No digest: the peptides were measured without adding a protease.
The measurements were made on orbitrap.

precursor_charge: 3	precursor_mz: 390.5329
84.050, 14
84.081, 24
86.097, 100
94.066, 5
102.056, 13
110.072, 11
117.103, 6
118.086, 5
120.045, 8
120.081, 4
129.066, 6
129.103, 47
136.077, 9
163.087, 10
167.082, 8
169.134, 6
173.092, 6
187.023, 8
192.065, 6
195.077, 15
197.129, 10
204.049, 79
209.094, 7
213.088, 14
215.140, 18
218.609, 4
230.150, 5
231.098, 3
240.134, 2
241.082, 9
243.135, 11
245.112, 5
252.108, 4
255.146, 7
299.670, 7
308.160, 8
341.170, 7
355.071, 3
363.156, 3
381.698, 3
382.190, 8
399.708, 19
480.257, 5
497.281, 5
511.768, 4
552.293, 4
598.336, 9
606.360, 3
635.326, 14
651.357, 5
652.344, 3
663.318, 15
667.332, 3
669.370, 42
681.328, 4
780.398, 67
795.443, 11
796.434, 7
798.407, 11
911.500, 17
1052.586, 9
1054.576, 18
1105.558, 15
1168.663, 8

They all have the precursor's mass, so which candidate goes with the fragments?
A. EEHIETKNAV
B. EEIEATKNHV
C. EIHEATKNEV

Selected: B, EEIEATKNHV.

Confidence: near certain, 99%
Peak assignments: 86.10 = imm. L/I; 780.40 = y7-18; 669.37 = y6; 84.08 = imm. K-17; 399.71 = y7^2; 215.14 = EI-28 internal; 911.50 = y8; 102.06 = a1; 110.07 = imm. H; 798.41 = y7; 243.14 = EI internal; 598.34 = y5; 241.08 = b2-18; 255.15 = y2; 299.67 = y5^2; 173.09 = AT internal; 480.26 = y4-17; 118.09 = y1; 497.28 = y4; 230.15 = TK internal; 651.36 = y6-18; 511.77 = y9-18^2; 252.11 = NH internal; 652.34 = y6-17; 231.10 = a2